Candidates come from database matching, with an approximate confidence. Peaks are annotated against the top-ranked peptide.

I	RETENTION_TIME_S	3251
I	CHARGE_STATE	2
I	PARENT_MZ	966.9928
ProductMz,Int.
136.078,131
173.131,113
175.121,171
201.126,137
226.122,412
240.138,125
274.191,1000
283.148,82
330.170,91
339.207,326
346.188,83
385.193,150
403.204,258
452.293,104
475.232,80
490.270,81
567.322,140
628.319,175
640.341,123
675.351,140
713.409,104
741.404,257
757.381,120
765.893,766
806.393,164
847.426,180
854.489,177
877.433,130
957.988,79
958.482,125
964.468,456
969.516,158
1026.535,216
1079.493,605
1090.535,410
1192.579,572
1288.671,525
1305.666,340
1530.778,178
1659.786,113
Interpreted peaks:
175.121	y1+
274.191	y2+
490.270	y4+
675.351	y6+
806.393	y7+
877.433	y8+
964.468	y9+
1079.493	y10+
1192.579	y11+
1305.666	y12+
1530.778	y14+
765.893	y14++
847.426	y15++
240.138	b2+
403.204	b3+
628.319	b5+
741.404	b6+
854.489	b7+
969.516	b8+
1659.786	b15+
757.381	y14-NH3++
385.193	b3-H2O+
713.409	a6+
957.988	p-H2O++
958.482	p-NH3++
226.122	internal PQ
339.207	internal PQL
452.293	internal PQLL
567.322	internal PQLLD
136.078	imm(Y)
What it could be: {"(pyro)-QKYPQLLDSAMNATDVR": "99%"}
Molecular formula: C83H133N23O28S
Theoretical neutral mass: 1931.9411 Da
Bonds covered: 12 of 16
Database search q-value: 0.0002
Precursor neutral mass: 1931.971 Da

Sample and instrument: Recorded for this sample: material: bacterial cells; medium: meat simulation medium; time: exponential growth phase. Cleaved with trypsin. Acquisition: HCD on Q Exactive HF-X.